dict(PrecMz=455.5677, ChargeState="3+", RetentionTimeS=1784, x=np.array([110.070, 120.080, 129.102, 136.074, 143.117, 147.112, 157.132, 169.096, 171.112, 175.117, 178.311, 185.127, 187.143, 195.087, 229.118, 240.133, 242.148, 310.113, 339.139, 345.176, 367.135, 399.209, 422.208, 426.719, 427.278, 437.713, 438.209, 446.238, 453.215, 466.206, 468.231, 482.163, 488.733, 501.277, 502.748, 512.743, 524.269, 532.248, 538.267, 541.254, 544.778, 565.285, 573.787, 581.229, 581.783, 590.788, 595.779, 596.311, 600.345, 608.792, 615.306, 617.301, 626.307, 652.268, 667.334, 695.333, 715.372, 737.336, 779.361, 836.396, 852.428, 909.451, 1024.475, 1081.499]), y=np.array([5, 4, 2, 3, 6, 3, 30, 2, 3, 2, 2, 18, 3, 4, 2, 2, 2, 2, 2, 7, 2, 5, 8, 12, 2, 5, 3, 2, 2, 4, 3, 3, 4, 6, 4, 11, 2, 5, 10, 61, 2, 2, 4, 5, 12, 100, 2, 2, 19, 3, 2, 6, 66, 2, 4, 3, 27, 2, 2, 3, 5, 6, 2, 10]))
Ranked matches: {"LAVGDGHDVRPAAS": "99%"}
Modifications: none
Error: -2.3 ppm
Intensity explained: 78%
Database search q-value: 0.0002
Fragment assignments: y4 = 345.18, y5 = 501.28, y6 = 600.35, y7 = 715.37, y8 = 852.43, y8^2 = 426.72, y9 = 909.45, y10 = 1024.48, y10^2 = 512.74, y11 = 1081.50, y11^2 = 541.25, y12^2 = 590.79, y13^2 = 626.31, b2 = 185.13, y11-H2O^2 = 532.25, y12-H2O^2 = 581.78, y13-H2O^2 = 617.30, a2 = 157.13, internal-AV-CO = 143.12, internal-PA = 169.10, internal-AV = 171.11, internal-GH = 195.09, internal-PAA = 240.13, internal-DGH = 310.11, internal-GDGH = 367.14, imm H = 110.07

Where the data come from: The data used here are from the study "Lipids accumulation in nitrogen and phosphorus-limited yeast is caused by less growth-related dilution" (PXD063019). Organisms in this study: Yarrowia lipolytica and Rhodotorula toruloides. The proteins underwent trypsin digestion. Fragmentation = HCD.